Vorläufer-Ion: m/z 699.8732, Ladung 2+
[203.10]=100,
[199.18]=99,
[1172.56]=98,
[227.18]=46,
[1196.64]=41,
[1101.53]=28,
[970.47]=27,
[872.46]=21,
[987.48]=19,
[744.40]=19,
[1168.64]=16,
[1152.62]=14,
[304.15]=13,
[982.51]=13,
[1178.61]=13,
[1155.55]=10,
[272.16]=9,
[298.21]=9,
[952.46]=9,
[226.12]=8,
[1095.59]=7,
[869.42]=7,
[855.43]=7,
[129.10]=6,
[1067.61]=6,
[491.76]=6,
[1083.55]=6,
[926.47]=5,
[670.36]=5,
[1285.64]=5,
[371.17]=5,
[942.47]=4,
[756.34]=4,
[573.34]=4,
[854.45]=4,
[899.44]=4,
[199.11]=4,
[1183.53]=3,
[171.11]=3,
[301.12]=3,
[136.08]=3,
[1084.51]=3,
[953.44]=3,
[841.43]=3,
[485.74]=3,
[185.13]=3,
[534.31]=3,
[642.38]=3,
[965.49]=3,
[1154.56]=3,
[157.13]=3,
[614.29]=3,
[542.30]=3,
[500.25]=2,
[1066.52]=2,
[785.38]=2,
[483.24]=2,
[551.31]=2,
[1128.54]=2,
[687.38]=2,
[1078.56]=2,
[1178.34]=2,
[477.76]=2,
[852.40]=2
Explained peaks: [(203.10, "y2"), (199.18, "a2"), (1172.56, "y11"), (227.18, "b2"), (1196.64, "b11"), (1101.53, "y10"), (970.47, "y9-NH3"), (872.46, "y8"), (987.48, "y9"), (744.40, "y7"), (1168.64, "a11"), (304.15, "y3"), (982.51, "b9"), (1178.61, "b11-H2O"), (1155.55, "y11-NH3"), (298.21, "b3"), (1095.59, "b10"), (855.43, "y8-NH3"), (491.76, "b9 2+"), (670.36, "y6-NH3"), (1285.64, "y12"), (573.34, "y5"), (854.45, "y8-H2O"), (199.11, "internal TP"), (171.11, "internal TP-CO"), (301.12, "internal AND"), (1084.51, "y10-NH3"), (485.74, "y9-NH3 2+"), (185.13, "internal IA"), (965.49, "b9-NH3"), (1154.56, "y11-H2O"), (157.13, "internal IA-CO"), (483.24, "b9-NH3 2+"), (687.38, "y6"), (1078.56, "b10-NH3")]
Peptide: IIANDQGNRITPS
Probability correct: 0.99
Mods: none | Molecular formula: C58H99N19O21 | Theoretical neutral mass: 1397.7263 Da | Explained intensity: 83% | Backbone bonds with an ion: 11 of 12 | Source protein: Endoplasmic reticulum chaperone BiP (HSPA5, P11021) | Observed mass: 1397.732 Da

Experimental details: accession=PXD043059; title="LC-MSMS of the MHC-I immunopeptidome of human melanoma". This sample is of Homo sapiens origin. Experimental condition: extract: MHC class I immunoprecipitated peptides. These peptides were analyzed without prior protease digestion. The instrument was orbitrap.